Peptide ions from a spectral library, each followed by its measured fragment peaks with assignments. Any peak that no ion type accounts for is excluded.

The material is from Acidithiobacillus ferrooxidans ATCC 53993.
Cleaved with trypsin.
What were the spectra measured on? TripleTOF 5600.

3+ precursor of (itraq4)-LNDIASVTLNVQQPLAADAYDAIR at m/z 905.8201
<pre>
• 136.074, 72 "Y immonium"
• 175.118, 88 "y1"
• 228.135, 72 "int. LN"
• 282.180, 92 "int. PLA"
• 359.234, 229 "y3"
• 487.261, 614 "b3"
• 600.343, 357 "b4"
• 671.382, 468 "b5"
• 708.363, 420 "y6"
• 740.405, 355 "b6-H2O"
• 758.406, 280 "b6"
• 823.385, 114 "y7"
• 839.479, 286 "b7-H2O"
• 894.429, 237 "y8"
• 940.512, 334 "b8-H2O"
• 958.528, 219 "b8"
• 965.471, 289 "y9"
• 1078.551, 164 "y10"
• 1175.600, 999 "y11"
• 1185.669, 160 "b10"
• 1286.628, 208 "y12-NH3"
• 1303.660, 212 "y12"
• 1414.683, 166 "y13-NH3"
• 1431.737, 170 "y13"
</pre>
Estimated confidence: 99%

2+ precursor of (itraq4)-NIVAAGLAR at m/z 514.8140
<pre>
• 145.111, 832 "intact tag"
• 175.120, 999 "y1"
• 229.130, 521 "y2-NH3"
• 259.155, 517 "b1"
• 344.246, 324 "a2"
• 372.231, 705 "b2"
• 416.268, 436 "y4"
• 558.333, 717 "y6"
• 595.378, 386 "b5-H2O"
• 657.397, 886 "y7"
</pre>
Estimated confidence: 99%